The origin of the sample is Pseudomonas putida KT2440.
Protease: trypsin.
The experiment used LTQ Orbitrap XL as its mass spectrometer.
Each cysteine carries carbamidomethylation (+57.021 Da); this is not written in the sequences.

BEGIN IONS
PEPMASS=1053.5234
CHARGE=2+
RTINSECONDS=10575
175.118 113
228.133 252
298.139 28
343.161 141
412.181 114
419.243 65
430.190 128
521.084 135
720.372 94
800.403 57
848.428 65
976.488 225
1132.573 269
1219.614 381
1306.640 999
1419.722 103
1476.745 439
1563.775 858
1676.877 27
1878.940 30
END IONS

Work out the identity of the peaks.
175.118 y1+ | 228.133 b2+ | 343.161 b3+ | 412.181 b4-H2O+ | 419.243 y3+ | 430.190 b4+ | 720.372 y6+ | 848.428 y7+ | 976.488 y8+ | 1132.573 y10+ | 1219.614 y11+ | 1306.640 y12+ | 1419.722 y13+ | 1476.745 y14+ | 1563.775 y15+

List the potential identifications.
VQDSISGLSSGVQQTAEMIR
Confidence in the match: 99%

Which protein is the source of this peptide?
Methyl-accepting chemotaxis transducer (PP_2310, Q88KI0), residues 294 to 313.